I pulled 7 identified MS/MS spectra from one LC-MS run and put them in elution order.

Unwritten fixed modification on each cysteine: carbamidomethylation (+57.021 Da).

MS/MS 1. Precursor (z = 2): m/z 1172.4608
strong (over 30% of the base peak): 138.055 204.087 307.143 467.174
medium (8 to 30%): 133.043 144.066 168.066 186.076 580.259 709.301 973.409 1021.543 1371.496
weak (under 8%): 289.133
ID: KNACNGVNDCGDQSDELCCK
Match probability: 90%
Not ruled out: none in contention
Chemical formula: C87H142N30O38S4; Monoisotopic mass: 2342.8984 Da; Residues whose order the peaks leave open: K1-D9, C10-D15, C19-K20
Peak labels: 307.143: y_2 +CK, 467.174: y_3 +C, 580.259: y_4 +L, 709.301: y_5 +E, 1371.496: y_11, 973.409: b_9, 289.133: y_2-H2O, 133.043: immonium C(cam)

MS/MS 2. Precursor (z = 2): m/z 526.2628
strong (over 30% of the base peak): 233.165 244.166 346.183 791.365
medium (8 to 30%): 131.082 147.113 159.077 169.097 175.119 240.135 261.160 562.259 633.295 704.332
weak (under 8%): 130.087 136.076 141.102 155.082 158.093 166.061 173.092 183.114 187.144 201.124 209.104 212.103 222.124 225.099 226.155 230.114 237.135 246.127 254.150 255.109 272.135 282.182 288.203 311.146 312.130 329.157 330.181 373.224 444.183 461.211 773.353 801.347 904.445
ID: FLSAATDGNR
Match probability: 99%
Not ruled out: none in contention
Chemical formula: C44H70N14O16; Monoisotopic mass: 1050.5094 Da; Residues whose order the peaks leave open: G8-N9
Peak labels: 175.119: y_1 +R, 346.183: y_3 +GN, 461.211: y_4 +D, 562.259: y_5 +T, 633.295: y_6 +A, 704.332: y_7 +A, 791.365: y_8 +S, 904.445: y_9 +L, 261.160: b_2 +FL, 158.093: y_1-NH3, 272.135: y_2-NH3, 329.157: y_3-NH3, 444.183: y_4-NH3, 773.353: y_8-H2O, 330.181: b_3-H2O, 233.165: a_2, 131.082: int SA-CO, 155.082: int AT-H2O, 159.077: int SA, 173.092: int AT, 183.114: int LS-H2O, 201.124: int LS, 212.103: int SAA-H2O, 230.114: int SAA

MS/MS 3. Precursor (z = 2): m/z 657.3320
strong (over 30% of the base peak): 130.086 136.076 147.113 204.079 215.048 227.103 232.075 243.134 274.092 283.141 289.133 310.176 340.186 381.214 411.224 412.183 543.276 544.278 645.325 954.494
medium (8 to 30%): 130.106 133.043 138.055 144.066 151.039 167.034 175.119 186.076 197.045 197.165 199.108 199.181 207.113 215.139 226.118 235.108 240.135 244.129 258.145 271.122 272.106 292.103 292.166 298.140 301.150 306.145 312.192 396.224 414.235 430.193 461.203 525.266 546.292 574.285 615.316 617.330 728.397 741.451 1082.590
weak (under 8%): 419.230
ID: ACKPEIAYAYK
Match probability: 99%
Not ruled out: none in contention
Chemical formula: C60H92N14O17S; Monoisotopic mass: 1312.6486 Da; Residues whose order the peaks leave open: A1-C2, P4-E5
Peak labels: 147.113: y_1 +K, 310.176: y_2 +Y, 381.214: y_3 +A, 544.278: y_4 +Y, 615.316: y_5 +A, 728.397: y_6 +I, 954.494: y_8 +PE, 1082.590: y_9 +K, 232.075: b_2 +AC, 130.086: y_1-NH3, 292.166: y_2-H2O, 204.079: a_2, 306.145: int AYA, 340.186: int PEI, 411.224: int PEIA, 419.230: int IAYA, 574.285: int PEIAY, 645.325: int PEIAYA, 133.043: immonium C(cam), 136.076: immonium Y

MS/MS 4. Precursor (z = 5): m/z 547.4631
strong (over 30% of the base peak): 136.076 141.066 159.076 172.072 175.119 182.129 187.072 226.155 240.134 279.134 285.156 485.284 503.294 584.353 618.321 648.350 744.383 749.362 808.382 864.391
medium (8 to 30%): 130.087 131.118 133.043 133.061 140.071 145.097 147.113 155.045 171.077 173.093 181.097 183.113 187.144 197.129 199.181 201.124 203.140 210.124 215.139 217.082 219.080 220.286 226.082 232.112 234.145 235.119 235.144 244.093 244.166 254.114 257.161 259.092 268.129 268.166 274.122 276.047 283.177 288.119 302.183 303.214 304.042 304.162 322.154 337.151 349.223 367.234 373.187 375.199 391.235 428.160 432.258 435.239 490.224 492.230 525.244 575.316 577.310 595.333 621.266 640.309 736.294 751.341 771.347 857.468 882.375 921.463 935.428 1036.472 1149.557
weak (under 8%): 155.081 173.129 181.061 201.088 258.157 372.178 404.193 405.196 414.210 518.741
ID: ADQGAERPEMKEEILTADMDAERK
Match probability: 99%
Not ruled out: none in contention
Chemical formula: C111H185N33O43S2; Monoisotopic mass: 2732.2745 Da; Residues whose order the peaks leave open: A1-D2, Q3-K11, E12-I14
Peak labels: 147.113: y_1 +K, 303.214: y_2 +R, 432.258: y_3 +E, 503.294: y_4 +A, 618.321: y_5 +D, 749.362: y_6 +M, 864.391: y_7 +D, 935.428: y_8 +A, 1036.472: y_9 +T, 518.741: y_9^2, 1149.557: y_10 +L, 187.072: b_2 +AD, 405.196: b_11^3, 130.087: y_1-NH3, 485.284: y_4-H2O, 404.193: b_8-H2O^2, 159.076: a_2, 288.119: int TAD, 372.178: int EEI, 414.210: int GAER
Probable co-eluting peptide: GNLCVNLM[Oxidation]R/2 at m/z 546.77, with 172.072: b_2, 175.119: y_1, 285.156: b_3, 322.154: y_2, 435.239: y_3, 648.350: y_5, 808.382: y_6, 921.463: y_7

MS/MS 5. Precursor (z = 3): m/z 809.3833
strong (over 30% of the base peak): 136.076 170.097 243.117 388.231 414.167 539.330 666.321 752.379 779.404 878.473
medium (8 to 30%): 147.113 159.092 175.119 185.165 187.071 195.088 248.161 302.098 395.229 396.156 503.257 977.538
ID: CSNCLETAVDGELVVLYDVNR
Match probability: 90%
Not ruled out: none in contention
Chemical formula: C101H164N28O37S2; Monoisotopic mass: 2425.1254 Da; Residues whose order the peaks leave open: C1-L13, V19-N20
Peak labels: 175.119: y_1 +R, 388.231: y_3 +VN, 503.257: y_4 +D, 666.321: y_5 +Y, 779.404: y_6 +L, 878.473: y_7 +V, 977.538: y_8 +V, 187.071: int GE, 302.098: int DGE, 136.076: immonium Y

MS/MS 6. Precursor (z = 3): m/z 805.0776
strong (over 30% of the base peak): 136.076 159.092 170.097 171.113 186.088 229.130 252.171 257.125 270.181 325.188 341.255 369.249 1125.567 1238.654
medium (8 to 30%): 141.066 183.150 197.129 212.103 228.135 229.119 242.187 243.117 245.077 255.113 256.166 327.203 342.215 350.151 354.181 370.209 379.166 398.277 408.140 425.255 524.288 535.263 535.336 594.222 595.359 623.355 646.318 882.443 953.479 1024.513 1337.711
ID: AGGALIDEYWVLTAAHVVEENR
Match probability: 90%
Not ruled out: none in contention
Chemical formula: C108H165N29O34; Monoisotopic mass: 2412.2074 Da; Residues whose order the peaks leave open: A1-G3, I6-W10, H16-V17, V18-R22
Peak labels: 646.318: y_5, 882.443: y_7 +HV, 953.479: y_8 +A, 1024.513: y_9 +A, 1125.567: y_10 +T, 1238.654: y_11 +L, 1337.711: y_12 +V, 186.088: b_3 +AGG, 257.125: b_4 +A, 370.209: b_5 +L, 229.130: a_4, 342.215: a_5, 408.140: int DEY, 594.222: int DEYW, 136.076: immonium Y, 159.092: immonium W

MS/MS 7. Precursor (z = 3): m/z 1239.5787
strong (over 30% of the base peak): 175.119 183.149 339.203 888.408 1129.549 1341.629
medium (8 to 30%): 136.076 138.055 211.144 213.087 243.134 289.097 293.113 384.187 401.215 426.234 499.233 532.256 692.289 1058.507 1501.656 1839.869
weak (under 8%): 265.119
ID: YEEETGDNDVSLLELGLPIQCPDAGLPVCMPER
Match probability: 90%
Not ruled out: none in contention
Chemical formula: C158H250N40O57S3; Monoisotopic mass: 3715.7056 Da; Residues whose order the peaks leave open: Y1-E2, E3-L17, P18-Q20, P22-D23, G25-L26, P27-V28, P31-E32
Peak labels: 175.119: y_1 +R, 401.215: y_3 +PE, 532.256: y_4 +M, 692.289: y_5 +C, 888.408: y_7 +PV, 1058.507: y_9 +GL, 1129.549: y_10 +A, 1341.629: y_12 +PD, 1501.656: y_13 +C, 1839.869: y_16 +PIQ, 293.113: b_2 +YE, 384.187: y_3-NH3, 265.119: a_2, 183.149: int LP-CO, 211.144: int LP, 213.087: int PD, 243.134: int LE, 289.097: int QC, 339.203: int PIQ, 499.233: int PIQC, 136.076: immonium Y

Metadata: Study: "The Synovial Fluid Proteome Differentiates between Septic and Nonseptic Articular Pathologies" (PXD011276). The biological material was derived from Equus caballus. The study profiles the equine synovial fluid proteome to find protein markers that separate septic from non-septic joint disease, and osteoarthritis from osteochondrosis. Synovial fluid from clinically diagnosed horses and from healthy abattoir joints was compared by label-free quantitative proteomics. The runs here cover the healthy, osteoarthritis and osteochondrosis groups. Synovial fluid treated with hyaluronidase, low-abundance proteins enriched with ProteoMiner beads, on-bead trypsin digestion with RapiGest; nano-LC C18 2 h gradient, Q Exactive HF positive DDA top12 HCD; Progenesis QI label-free quantification. Conditions of this sample: material: synovial fluid; health: osteoarthritis; extract: ProteoMiner low-abundance protein enrichment, on-bead tryptic digest. The protease used was trypsin.